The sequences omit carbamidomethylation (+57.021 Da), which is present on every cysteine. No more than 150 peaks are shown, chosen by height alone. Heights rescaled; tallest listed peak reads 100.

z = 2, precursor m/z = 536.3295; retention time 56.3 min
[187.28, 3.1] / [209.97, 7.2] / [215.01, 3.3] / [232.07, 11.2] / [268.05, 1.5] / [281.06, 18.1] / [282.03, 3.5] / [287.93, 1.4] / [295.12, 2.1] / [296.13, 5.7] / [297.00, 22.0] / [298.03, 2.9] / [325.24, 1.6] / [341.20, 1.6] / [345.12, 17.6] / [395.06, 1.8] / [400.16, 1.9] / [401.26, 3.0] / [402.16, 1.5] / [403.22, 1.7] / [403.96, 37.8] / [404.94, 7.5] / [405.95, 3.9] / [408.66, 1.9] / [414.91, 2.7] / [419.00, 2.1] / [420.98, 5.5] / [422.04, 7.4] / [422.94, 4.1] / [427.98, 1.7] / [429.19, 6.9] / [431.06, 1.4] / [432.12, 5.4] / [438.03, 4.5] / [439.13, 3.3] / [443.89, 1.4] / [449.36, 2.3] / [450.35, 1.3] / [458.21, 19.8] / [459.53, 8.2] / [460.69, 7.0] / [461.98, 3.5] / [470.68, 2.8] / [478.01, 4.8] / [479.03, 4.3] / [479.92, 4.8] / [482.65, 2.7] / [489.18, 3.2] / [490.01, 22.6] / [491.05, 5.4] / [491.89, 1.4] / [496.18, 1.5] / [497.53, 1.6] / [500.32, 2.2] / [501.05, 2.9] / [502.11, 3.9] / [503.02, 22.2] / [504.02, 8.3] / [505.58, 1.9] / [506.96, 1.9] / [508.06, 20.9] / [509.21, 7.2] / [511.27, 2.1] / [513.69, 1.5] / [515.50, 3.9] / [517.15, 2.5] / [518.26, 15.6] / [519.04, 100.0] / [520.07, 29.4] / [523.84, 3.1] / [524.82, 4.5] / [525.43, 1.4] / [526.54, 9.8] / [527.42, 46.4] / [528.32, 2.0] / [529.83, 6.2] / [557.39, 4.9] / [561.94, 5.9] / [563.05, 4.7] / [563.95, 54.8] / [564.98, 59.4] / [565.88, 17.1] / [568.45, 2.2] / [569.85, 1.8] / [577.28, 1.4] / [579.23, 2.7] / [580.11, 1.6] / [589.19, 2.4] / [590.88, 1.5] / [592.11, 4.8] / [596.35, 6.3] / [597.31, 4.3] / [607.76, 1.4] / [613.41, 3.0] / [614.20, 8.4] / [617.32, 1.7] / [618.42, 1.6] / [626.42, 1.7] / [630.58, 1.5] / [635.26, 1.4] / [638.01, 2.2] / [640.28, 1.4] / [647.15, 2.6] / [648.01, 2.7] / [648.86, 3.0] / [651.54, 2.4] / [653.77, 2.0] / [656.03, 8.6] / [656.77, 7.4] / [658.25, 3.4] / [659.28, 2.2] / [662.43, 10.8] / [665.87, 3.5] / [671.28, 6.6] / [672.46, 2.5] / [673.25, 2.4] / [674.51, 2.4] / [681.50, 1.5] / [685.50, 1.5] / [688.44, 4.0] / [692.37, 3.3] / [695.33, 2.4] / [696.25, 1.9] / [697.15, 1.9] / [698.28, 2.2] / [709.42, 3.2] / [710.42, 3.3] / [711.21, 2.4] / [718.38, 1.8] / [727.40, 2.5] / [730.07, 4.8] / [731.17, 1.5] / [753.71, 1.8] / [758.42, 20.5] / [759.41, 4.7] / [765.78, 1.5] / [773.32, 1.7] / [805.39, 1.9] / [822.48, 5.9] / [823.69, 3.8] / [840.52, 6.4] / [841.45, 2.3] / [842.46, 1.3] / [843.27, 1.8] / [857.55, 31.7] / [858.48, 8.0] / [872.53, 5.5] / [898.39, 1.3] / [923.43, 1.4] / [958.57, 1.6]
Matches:
1. LTVSNVLLGR	very strong, 99%
Error: -0.3 ppm; Intensity explained: 21%; Cleavages seen: 7 of 9; Order not fixed by the main ion series: L1-T2, G9-R10
Assigned peaks:
ion	m/z
y2	232.07
b3-H2O	296.13
y3	345.12
b4	401.26
y4	458.21
precursor-H2O^2	527.42
y5	557.39
b6-H2O	596.35
b6	614.20
y6	671.28
y6+i	672.46
b7-H2O	709.42
b7	727.40
y7	758.42
y7+i	759.41
b8-H2O	822.48
y8	857.55
y8+i	858.48

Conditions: Only two runs are present: one labelled as a control and one labelled 'PDSSalt', probably a salt treatment or a different sample type. Enzymatic digestion was performed using trypsin. Tandem mass spectra were obtained by CID. Fragments were measured at unit resolution, so match them within 0.5 m/z.